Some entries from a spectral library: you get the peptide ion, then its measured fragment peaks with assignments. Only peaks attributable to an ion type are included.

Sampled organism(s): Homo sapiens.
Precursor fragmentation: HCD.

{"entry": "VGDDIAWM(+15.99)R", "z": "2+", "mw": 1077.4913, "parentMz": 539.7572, "m_z": [129.103, 157.098, 158.092, 159.092, 173.057, 175.120, 201.125, 229.119, 231.062, 258.157, 272.126, 288.084, 322.156, 344.147, 369.142, 387.153, 444.239, 491.209, 500.235, 508.237, 515.276, 579.274, 628.360, 692.359, 743.388, 807.387, 858.414, 915.437, 922.414, 979.435], "I": [216, 446, 48, 153, 62, 381, 139, 64, 62, 102, 266, 278, 167, 42, 70, 489, 313, 37, 39, 432, 999, 995, 392, 303, 295, 208, 267, 615, 195, 529], "label": ["a2", "b2", "y1-NH3", "imm(W)", "internal GD", "y1", "internal DI-CO", "internal DI", "internal DD", "y2-CH4SO", "b3", "internal GDD", "y2", "internal DDI", "b4-H2O", "b4", "y3-CH4SO", "y3-NH3", "b5", "y3", "y4-CH4SO", "y4", "y5-CH4SO", "y5", "y6-CH4SO", "y6", "y7-CH4SO", "y8-CH4SO", "y7", "y8"]}
Reliability: very high

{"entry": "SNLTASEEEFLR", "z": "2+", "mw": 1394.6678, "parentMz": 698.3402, "m_z": [102.055, 120.081, 174.088, 175.119, 185.056, 187.144, 197.128, 202.082, 215.139, 217.082, 315.167, 398.203, 399.186, 416.212, 435.273, 469.241, 564.313, 588.792, 689.336, 693.354, 822.402, 909.432, 980.471, 1063.499, 1081.517, 1194.587, 1195.583], "I": [71, 172, 30, 133, 80, 41, 45, 999, 135, 33, 207, 84, 34, 94, 43, 36, 42, 36, 79, 116, 135, 633, 627, 80, 602, 104, 109], "label": ["imm(E)", "imm(F)", "a2", "y1", "b2-NH3", "internal LT-CO", "internal LT-H2O", "b2", "internal LT", "internal SE", "b3", "b4-H2O", "b4-NH3", "b4", "y3", "b5-H2O", "y4", "y10-H2O²⁺", "prec-H2O²⁺", "y5", "y6", "y7", "y8", "y9-H2O", "y9", "y10", "y10 iso1"]}
Reliability: very high